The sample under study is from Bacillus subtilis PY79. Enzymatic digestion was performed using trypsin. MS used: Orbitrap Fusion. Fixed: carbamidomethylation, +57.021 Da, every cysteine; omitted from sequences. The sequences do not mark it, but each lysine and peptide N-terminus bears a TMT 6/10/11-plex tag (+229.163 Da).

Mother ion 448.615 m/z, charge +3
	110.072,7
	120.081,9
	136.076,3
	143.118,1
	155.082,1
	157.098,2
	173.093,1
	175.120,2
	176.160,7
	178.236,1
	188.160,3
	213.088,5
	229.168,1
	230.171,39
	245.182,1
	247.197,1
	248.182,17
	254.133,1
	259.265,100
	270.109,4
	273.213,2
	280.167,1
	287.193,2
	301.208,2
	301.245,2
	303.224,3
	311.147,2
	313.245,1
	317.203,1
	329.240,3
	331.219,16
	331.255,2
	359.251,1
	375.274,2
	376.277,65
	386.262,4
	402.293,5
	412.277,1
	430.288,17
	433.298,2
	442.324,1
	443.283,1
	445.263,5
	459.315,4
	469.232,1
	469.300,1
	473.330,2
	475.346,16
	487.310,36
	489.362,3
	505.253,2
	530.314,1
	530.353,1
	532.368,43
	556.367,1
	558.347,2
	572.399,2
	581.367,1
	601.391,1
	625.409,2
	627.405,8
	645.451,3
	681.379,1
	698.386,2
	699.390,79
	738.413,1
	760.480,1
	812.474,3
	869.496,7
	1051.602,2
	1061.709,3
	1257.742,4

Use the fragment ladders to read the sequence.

The 3+ precursor ion, m/z 448.615, has neutral mass 1342.823 Da.

Take water plus a proton (19.018) as the start and read the y series from the C-terminus:
y1 376.277: +357.259 = K(+229.16)
y2 475.346: +99.069 = V
y3 532.368: +57.022 = G
y4 645.451: +113.083 = L/I
y5 760.480: +115.029 = D
The last y ion falls 583.35 short of MH+, which corresponds to a stretch that the mass alone does not identify

b series read N-terminus first; origin at a proton (1.007):
b1 331.219: +330.212 = T with the terminal +229.16
b2 430.288: +99.069 = V
b3 487.310: +57.022 = G
b5 699.390: +212.080 = a gap (could be D + P, in either order)
b6 812.474: +113.084 = L/I
b7 869.496: +57.022 = G
Step from the final b ion to the whole peptide (MH+ - H2O): 456.32 = a gap (could be K(+229.16) + V, in either order)

From b 487.310, y 760.480 and the neutral mass: 97.05 = P

The assignment is TVGPDIGVK, and calculation gives its mass as 1342.823 Da. These steps cannot tell L from I.

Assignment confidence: 99%
Peak labels: int GP = 155.08, int VG = 157.10, int PD = 213.09, tag ion = 230.17, int GPD = 270.11, a1 = 303.22, b1 = 331.22, y1-NH3 = 359.25, y1 = 376.28, a2 = 402.29, b2-H2O = 412.28, b2 = 430.29, a3 = 459.32, b3-H2O = 469.30, y2 = 475.35, b3 = 487.31, y3 = 532.37, y4 = 645.45, b5-H2O = 681.38, b5 = 699.39, y5 = 760.48, b6 = 812.47, b7 = 869.50